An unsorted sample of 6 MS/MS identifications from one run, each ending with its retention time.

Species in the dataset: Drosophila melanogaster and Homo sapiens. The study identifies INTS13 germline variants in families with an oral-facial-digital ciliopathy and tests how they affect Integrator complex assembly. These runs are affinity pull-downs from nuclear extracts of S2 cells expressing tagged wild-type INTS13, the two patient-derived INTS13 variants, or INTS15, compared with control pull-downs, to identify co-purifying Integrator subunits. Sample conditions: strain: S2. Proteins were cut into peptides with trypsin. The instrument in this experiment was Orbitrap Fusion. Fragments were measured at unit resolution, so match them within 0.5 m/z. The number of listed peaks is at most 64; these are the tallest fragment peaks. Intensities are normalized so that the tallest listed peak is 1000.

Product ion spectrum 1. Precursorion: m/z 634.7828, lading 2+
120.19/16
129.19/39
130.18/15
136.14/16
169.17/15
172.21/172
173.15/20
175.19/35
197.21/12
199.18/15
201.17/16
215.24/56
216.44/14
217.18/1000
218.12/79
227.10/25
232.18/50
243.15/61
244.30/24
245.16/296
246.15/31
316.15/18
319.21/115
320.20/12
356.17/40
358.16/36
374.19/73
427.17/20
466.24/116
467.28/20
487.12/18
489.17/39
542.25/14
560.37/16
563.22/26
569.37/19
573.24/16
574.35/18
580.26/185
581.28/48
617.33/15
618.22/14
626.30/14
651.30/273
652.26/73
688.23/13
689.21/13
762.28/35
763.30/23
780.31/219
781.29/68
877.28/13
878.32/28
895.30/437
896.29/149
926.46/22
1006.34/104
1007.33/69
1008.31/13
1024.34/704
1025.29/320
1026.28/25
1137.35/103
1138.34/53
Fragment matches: 175.19 is y1 +R, 232.18 is y2 +G, 319.21 is y3 +S, 466.24 is y4 +F, 580.26 is y5 +N, 651.30 is y6 +A, 780.31 is y7 +E, 895.30 is y8 +D, 1024.34 is y9 +E, 1137.35 is y10 +L, 245.16 is b2 +ML, 374.19 is b3 +E, 489.17 is b4 +D, 215.24 is y2-NH3, 563.22 is y5-NH3, 762.28 is y7-H2O, 878.32 is y8-NH3, 1006.34 is y9-H2O, 227.10 is b2-H2O, 356.17 is b3-H2O, 217.18 is a2, 467.28 is y4 isotope, 581.28 is y5 isotope, 652.26 is y6 isotope, 781.29 is y7 isotope, 896.29 is y8 isotope, 1025.29 is y9 isotope, 1138.34 is y10 isotope
Best hit: MLEDEANFSGR [high]
RT (min): 17.9

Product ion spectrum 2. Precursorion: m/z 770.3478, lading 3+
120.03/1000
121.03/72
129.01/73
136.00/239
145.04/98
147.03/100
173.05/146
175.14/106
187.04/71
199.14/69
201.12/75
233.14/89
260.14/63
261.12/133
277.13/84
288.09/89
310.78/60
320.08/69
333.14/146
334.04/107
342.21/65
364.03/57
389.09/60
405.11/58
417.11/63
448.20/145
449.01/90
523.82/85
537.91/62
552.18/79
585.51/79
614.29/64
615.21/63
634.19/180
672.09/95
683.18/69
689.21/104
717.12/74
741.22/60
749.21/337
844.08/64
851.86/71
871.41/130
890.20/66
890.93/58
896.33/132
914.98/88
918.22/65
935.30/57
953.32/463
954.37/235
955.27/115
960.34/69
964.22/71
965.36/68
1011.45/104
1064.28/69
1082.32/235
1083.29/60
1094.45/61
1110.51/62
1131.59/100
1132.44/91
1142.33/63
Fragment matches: 147.03 is y1 +K, 333.14 is y3 +SV, 448.20 is y4 +D, 634.19 is y6 +SV, 749.21 is y7 +D, 896.33 is y8 +F, 953.32 is y9 +G, 1082.32 is y10 +E, 173.05 is b2 +TA, 320.08 is b3 +F, 717.12 is b6 +SYF, 614.29 is b10²⁺, 129.01 is y1-H2O, 935.30 is y9-H2O, 389.09 is b4-H2O, 552.18 is b5-H2O, 145.04 is a2, 689.21 is a6, 120.03 is imm(F), 136.00 is imm(Y), 954.37 is y9 isotope, 1083.29 is y10 isotope
Best hit: TAFSYFYEAFEGFDSVDSVK [high]
RT (min): 37.9

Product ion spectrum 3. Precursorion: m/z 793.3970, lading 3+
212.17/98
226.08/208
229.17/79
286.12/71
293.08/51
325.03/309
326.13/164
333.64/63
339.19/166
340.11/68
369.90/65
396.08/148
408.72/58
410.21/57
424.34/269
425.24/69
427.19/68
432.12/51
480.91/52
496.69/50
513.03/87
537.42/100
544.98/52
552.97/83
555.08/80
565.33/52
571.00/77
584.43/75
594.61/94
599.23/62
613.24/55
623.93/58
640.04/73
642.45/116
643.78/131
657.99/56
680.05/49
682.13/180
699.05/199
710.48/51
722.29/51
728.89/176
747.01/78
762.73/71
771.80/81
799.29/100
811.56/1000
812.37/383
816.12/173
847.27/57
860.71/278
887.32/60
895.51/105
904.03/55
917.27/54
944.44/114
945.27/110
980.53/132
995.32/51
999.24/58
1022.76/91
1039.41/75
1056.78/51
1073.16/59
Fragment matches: 286.12 is y5²⁺, 816.12 is y8 +SSA, 408.72 is y8²⁺, 887.32 is y9 +A, 944.44 is y10 +G, 537.42 is y11²⁺ +E, 699.05 is y14²⁺ +LPI, 762.73 is y15²⁺ +Q, 811.56 is y16²⁺ +P, 860.71 is y17²⁺ +V, 1022.76 is y20²⁺ +PNL, 544.98 is b5, 799.29 is y8-NH3, 895.51 is b18-H2O²⁺, 396.08 is y3-NH3 or y12³⁺, 642.45 is y13²⁺ or y6
Best hit: DSMPNLVPQLPIEGASSASATHR [high]
RT (min): 59.5

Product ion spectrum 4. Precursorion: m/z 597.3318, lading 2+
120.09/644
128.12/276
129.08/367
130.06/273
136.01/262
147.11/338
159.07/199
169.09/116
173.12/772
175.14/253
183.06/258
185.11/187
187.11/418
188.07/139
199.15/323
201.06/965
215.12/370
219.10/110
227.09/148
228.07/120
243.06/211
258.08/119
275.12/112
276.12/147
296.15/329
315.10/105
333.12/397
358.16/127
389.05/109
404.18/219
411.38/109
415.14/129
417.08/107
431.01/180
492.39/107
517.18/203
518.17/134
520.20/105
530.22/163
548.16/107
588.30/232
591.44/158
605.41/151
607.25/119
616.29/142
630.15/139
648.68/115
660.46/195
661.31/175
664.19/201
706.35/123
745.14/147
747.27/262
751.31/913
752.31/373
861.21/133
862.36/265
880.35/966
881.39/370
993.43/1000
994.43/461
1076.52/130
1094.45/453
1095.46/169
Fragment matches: 147.11 is y1 +K, 333.12 is y2 +W, 404.18 is y3 +A, 517.18 is y4 +L, 664.19 is y5 +F, 751.31 is y6 +S, 880.35 is y7 +E, 993.43 is y8 +L, 1094.45 is y9 +T, 201.06 is b2 +VT, 530.22 is b5 +LES, 129.08 is y1-H2O, 315.10 is y2-H2O, 862.36 is y7-H2O, 1076.52 is y9-H2O, 183.06 is b2-H2O, 296.15 is b3-H2O, 173.12 is a2, 415.14 is a4, 588.30 is prec-H2O²⁺, 120.09 is imm(F), 159.07 is imm(W), 752.31 is y6 isotope, 881.39 is y7 isotope, 994.43 is y8 isotope, 1095.46 is y9 isotope
Best hit: VTLESFLAWK [high]
RT (min): 31.7

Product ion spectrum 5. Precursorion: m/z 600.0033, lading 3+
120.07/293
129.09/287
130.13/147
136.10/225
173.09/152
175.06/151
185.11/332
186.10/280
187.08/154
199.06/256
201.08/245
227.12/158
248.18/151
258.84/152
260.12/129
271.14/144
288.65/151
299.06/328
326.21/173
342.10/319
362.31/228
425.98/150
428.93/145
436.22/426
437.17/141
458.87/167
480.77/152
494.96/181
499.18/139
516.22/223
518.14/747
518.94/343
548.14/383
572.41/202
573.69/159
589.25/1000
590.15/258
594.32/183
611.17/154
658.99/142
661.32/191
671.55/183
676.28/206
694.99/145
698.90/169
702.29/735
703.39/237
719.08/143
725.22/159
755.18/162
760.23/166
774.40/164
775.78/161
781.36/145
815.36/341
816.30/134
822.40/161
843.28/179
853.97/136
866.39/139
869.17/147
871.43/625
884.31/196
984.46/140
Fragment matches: 518.14 is y6, 589.25 is y7 +A, 702.29 is y8 +L, 815.36 is y9 +L, 299.06 is b3 +NAL, 884.31 is b8, 719.08 is b14²⁺, 271.14 is a3, 499.18 is a5, 590.15 is y7 isotope, 703.39 is y8 isotope, 816.30 is y9 isotope
Best hit: NALLDVEEVLLAGVGTGK [high]
RT (min): 39.1

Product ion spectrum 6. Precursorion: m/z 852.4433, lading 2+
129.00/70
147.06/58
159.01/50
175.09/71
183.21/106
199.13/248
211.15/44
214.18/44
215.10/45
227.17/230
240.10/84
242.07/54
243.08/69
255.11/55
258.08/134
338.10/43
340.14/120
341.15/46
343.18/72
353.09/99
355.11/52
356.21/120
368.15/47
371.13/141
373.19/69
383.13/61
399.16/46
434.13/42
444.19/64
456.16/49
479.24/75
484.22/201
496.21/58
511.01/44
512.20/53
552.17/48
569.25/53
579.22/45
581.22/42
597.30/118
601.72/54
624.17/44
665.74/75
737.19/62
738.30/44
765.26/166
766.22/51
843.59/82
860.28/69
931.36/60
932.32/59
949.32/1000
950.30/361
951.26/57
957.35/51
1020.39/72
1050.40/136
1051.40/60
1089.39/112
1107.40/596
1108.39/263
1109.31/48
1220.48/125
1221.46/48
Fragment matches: 175.09 is y1 +R, 434.13 is y3 +MQ, 581.22 is y4 +F, 765.26 is y6 +PS, 949.32 is y8 +PS, 1050.40 is y9 +T, 1107.40 is y10 +G, 1220.48 is y11 +L, 227.17 is b2 +II, 356.21 is b3 +E, 484.22 is b4 +Q, 597.30 is b5 +L, 931.36 is y8-H2O, 1089.39 is y10-H2O, 338.10 is b3-H2O, 579.22 is b5-H2O, 199.13 is a2, 456.16 is a4, 569.25 is a5, 843.59 is prec-H2O²⁺, 766.22 is y6 isotope, 950.30 is y8 isotope, 1051.40 is y9 isotope, 1108.39 is y10 isotope, 1221.46 is y11 isotope
Best hit: IIEQLGTPSPSFMQR [high]
RT (min): 25.0